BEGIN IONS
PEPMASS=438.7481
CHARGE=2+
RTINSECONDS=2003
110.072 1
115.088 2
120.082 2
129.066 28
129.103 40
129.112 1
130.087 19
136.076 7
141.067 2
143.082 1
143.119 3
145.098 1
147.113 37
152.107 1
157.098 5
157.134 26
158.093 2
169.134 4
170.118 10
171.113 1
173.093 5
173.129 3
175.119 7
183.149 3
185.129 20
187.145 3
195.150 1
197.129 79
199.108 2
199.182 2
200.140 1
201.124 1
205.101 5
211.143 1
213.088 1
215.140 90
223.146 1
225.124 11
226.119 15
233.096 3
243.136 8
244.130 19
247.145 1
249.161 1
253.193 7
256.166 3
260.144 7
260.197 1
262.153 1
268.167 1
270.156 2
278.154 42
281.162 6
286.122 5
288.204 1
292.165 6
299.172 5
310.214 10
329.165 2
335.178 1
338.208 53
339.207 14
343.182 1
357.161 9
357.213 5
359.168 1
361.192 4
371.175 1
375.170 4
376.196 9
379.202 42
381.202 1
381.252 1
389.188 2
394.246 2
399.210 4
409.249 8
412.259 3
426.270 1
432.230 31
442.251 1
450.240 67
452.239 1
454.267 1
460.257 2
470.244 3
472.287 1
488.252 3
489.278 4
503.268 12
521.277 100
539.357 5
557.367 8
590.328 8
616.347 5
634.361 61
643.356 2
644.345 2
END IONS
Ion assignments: y5+ at 521.277, a2+ at 215.140, y4+ at 450.240, y6+ at 634.361, b3-H2O+ at 338.208, y2+ at 278.154, y3+ at 379.202, y1-H2O+ at 129.103, y1+ at 147.113, y4-H2O+ at 432.230, int LA-CO at 157.134, int LA at 185.129, y1-NH3+ at 130.087, int AAT at 244.130, int AAT-H2O at 226.119, y5-H2O+ at 503.268, b2-H2O+ at 225.124, b2+ at 243.136, b4-H2O+ at 409.249, y2-H2O+ at 260.144, y6-H2O+ at 616.347, int TM-CO at 205.101, int LAAT at 357.213, int AT at 173.093, y3-H2O+ at 361.192, int AATM at 375.170, int LAA at 256.166, int TM at 233.096, int AA-CO at 115.088, int AA at 143.082, int AT-CO at 145.098
Likeliest peptide: EILAATMK (99%)
Modified residues: none
Elemental formula: C38H69N9O12S
Explained intensity: 70%
Protein match: RING-type E3 ubiquitin-protein ligase PPIL2 (PPIL2, Q13356)
Position in protein: 219-226
Neutral mass: 875.482 Da

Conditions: Source organism: Homo sapiens. MS2 fragmentation method: HCD.